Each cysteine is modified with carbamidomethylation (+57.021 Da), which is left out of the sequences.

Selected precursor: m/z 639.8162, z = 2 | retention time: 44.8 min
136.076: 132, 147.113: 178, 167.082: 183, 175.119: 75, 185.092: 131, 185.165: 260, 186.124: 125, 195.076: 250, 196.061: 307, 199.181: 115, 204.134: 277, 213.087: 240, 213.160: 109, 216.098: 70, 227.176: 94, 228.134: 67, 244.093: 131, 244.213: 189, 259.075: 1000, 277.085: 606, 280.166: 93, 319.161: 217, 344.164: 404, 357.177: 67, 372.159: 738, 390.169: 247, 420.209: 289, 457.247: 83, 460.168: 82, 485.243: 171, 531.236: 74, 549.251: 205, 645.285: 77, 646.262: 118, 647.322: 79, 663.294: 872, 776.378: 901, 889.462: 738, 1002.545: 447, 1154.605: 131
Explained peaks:
ion	m/z
y1 +K	147.113
y2 +G	204.134
y3 +D	319.161
y4 +T	420.209
y5 +E	549.251
y6 +N	663.294
y7 +I	776.378
y8 +L	889.462
y9 +I	1002.545
b2 +EM(+15.99)	277.085
b3 +I	390.169
y2-18	186.124
y5-18	531.236
y6-18	645.285
y6-17	646.262
b2-64	213.087
b2-18	259.075
b3-18	372.159
b4-18	485.243
int(IL-28)	199.181
int(NE-28)	216.098
int(IL)	227.176
int(IN)	228.134
int(NE)	244.093
int(INE)	357.177
int(NETD)	460.168
Ranked matches: {"EM(+15.99)ILINETDGK": "99%"}
Molecular formula: C53H91N13O21S | Calculated mass: 1277.6173 Da | Intensity explained: 77% | Bond coverage: 9 of 10 | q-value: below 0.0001 | Species: Entamoeba histolytica | Neutral mass: 1277.618 Da | Order not fixed by the main ion series: E1-M2

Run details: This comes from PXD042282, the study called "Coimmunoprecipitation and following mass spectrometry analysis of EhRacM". The sample was sourced from Entamoeba histolytica HM-1:IMSS. The sample: strain: HM-1:IMSS; material: trophozoites; genotype: HA-EhRacM overexpression; treatment: DSP crosslinking; medium: BIS medium; extract: anti-HA co-immunoprecipitation eluate. Peptides were produced with trypsin as the protease. Run on Orbitrap Fusion Lumos.